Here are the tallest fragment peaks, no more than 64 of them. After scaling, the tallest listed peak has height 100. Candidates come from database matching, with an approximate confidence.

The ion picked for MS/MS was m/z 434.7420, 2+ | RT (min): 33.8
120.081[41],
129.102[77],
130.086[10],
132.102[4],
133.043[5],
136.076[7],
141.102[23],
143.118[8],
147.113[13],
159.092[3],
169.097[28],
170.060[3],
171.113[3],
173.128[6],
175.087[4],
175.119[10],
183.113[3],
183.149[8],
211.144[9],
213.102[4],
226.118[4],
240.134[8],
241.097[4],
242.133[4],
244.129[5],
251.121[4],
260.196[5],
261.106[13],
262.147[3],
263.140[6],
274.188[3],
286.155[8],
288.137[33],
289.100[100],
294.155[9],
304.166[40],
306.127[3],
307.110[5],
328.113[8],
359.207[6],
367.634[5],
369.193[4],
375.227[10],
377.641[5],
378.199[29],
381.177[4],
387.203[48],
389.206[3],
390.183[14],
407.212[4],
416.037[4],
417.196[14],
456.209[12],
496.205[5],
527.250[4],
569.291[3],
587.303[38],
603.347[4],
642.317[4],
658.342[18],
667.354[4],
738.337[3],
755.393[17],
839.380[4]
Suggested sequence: IPAPDDKI (99%)
Calculated monoisotopic mass: 867.4702 Da
Backbone bonds with an ion: 6 of 7
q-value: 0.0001
Measured neutral mass: 867.469 Da
Peaks accounted for: y5 587.303 | y7^2+ 378.199 | y6 658.342 | y7 755.393 | y3 375.227 | b2 211.144 | y5^2+ 294.155 | a2 183.149 | y2 260.196 | b7^2+ 369.193 | y1 132.102 | y5-H2O 569.291

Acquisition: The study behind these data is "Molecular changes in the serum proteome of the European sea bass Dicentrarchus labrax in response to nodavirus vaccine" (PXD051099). Sample from Dicentrarchus labrax. The sample: material: blood serum. Enzymatic digestion was performed using trypsin. Source instrument: Orbitrap Exploris 480.